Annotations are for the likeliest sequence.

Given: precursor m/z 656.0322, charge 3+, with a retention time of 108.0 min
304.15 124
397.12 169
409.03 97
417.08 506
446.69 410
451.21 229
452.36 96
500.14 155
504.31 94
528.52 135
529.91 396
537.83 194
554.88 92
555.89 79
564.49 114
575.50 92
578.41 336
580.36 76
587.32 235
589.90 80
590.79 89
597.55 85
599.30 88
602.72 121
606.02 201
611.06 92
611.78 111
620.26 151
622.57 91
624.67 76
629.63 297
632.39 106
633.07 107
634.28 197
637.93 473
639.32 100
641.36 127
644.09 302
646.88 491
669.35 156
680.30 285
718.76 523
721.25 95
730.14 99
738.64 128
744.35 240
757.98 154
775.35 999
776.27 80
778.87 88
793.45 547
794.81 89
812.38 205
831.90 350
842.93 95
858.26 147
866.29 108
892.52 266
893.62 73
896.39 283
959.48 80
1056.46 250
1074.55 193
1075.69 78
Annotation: y2 +ER (304.15), y3 +L (417.08), y6 +DVI (744.35), y7 +N (858.26), y8 +T (959.48), y9 +D (1074.55), y9^2 (537.83), y10^2 +V (587.32), y11^2 +L (644.09), y13^2 +DL (757.98), b3 +[TMTpro]-FDL (680.30), b4 +L (793.45), b5 +V (892.52), b7^2 +DT (554.88), b8^2 +N (611.78), b9^2 +D (669.35), b10^2 +V (718.76), b11^2 +I (775.35), b12^2 +L (831.90), b13^2 +E (896.39), b5+i (893.62), y9+i (1075.69)
ID: [TMTpro]-FDLLVDTNDVILER
Estimated probability: 99%
Elemental formula: C82[13C]7H145N19[15N]2O28 | Calculated monoisotopic mass: 1965.0743 Da | Error: +0.2 ppm | Backbone bonds with an ion: 12 of 13 | Precursor neutral mass: 1965.075 Da

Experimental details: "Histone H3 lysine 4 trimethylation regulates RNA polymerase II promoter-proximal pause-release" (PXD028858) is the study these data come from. Species sampled: Mus musculus. Digestion was done with trypsin. Recorded with CID fragmentation (instrument: Orbitrap Fusion Lumos). Low-resolution MS/MS; allow 0.5 m/z on fragment masses.